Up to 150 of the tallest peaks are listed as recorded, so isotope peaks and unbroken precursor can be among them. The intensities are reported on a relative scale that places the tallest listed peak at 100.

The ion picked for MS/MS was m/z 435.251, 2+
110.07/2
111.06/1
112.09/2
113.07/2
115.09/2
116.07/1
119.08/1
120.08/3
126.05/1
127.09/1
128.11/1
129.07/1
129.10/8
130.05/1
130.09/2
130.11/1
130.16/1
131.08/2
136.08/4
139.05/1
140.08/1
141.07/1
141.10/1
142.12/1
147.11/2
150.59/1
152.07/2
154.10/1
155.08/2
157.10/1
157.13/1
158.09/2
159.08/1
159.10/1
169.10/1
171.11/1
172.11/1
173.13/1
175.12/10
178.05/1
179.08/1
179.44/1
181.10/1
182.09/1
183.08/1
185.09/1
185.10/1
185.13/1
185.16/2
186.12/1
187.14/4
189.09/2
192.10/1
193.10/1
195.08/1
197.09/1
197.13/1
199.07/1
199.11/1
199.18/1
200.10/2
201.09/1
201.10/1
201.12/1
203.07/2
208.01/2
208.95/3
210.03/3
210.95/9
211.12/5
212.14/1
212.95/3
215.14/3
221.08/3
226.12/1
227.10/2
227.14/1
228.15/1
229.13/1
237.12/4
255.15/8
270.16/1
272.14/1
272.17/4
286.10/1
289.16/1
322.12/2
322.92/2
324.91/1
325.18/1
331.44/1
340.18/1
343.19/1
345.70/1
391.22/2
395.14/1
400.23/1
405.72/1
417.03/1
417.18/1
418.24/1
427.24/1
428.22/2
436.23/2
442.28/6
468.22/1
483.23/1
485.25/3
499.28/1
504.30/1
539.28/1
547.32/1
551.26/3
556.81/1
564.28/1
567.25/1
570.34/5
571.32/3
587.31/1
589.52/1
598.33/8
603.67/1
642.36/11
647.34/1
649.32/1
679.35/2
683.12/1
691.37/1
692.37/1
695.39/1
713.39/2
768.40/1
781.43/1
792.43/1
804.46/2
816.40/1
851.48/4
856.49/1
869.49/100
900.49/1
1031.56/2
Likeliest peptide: ARAEGIPR (almost certain, 99%)
Modifications: none | Elemental formula: C36H64N14O11 | Theoretical neutral mass: 868.4879 Da | Bonds covered: 6 of 7 | Protein: Acetyl-CoA carboxylase 1 (ACACA, Q13085) | Species: Homo sapiens | Measured neutral mass: 868.487 Da | Peptide ends: one end was not made by the enzyme
Annotated peaks: immonium R-NH3 112.09; y1-NH3 158.09; y1 175.12; b2-NH3 211.12; b2 228.15; y2-NH3 255.15; y2 272.17; y7-NH3 2+ 391.22; a4 400.23; b4 428.22; y4 442.28; b5-NH3 468.22; b5 485.25; a6 570.34; y5 571.32; b6 598.33; y6 642.36; b7 695.39; y7-NH3 781.43; precursor 869.49

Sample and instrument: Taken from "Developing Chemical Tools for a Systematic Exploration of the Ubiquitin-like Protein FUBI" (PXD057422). The biological material was derived from Homo sapiens. Sample details: strain: HEK293T; material: cell lysate pulldown; extract: neutravidin affinity pulldown. Proteolytic enzyme: trypsin. Data acquired on Orbitrap Exploris 480. Fragments with a clear isotope pattern were recalculated as singly charged ions.